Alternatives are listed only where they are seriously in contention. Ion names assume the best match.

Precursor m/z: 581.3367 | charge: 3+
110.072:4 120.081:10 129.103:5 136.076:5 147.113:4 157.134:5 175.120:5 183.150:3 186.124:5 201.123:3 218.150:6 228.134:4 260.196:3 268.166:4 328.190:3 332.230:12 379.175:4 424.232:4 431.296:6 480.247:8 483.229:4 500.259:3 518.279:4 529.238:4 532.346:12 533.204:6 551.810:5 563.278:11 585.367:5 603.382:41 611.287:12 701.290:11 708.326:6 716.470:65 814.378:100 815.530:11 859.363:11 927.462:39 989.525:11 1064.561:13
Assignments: 147.113 = y1, 332.230 = y2, 431.296 = y3, 532.346 = y4, 603.382 = y5, 716.470 = y6, 815.530 = y7, 814.378 = b8, 927.462 = b9, 129.103 = y1-18, 585.367 = y5-18, 183.150 = a2, 201.123 = internal SL, 328.190 = internal DLV
Putative peptide: LPAC[+57.0215]SLGDLVLATVK[+57.0215]K [highly likely]
Mods: carbamidomethylation on C4 and carbamidomethylation on K15; Chemical formula: C77H136N20O23S; Theoretical neutral mass: 1740.9808 Da; Precursor error: +4.3 ppm; Backbone bonds with an ion: 8 of 15; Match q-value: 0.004; Protein: 60S ribosomal protein L23, putative (BN1205_096100, B9PK53); Protein positions: 51-66; Measured neutral mass: 1740.988 Da

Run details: Species in the dataset: Homo sapiens and Toxoplasma gondii RH. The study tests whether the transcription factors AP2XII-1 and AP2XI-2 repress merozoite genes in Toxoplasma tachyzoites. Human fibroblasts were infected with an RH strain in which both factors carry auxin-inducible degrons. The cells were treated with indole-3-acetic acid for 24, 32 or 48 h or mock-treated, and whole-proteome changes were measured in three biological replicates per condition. Conditions of this sample: strain: RH AP2XII-1 mAID / AP2XI-2 mAID; material: infected human foreskin fibroblast cells; genotype: AP2XII-1 and AP2XI-2 conditional double knockdown (auxin-inducible degron); treatment: indole-3-acetic acid (AP2 depletion); time: 48 h; medium: DMEM with 10% fetal bovine serum. Proteins were digested with trypsin. Acquired on Q Exactive HF.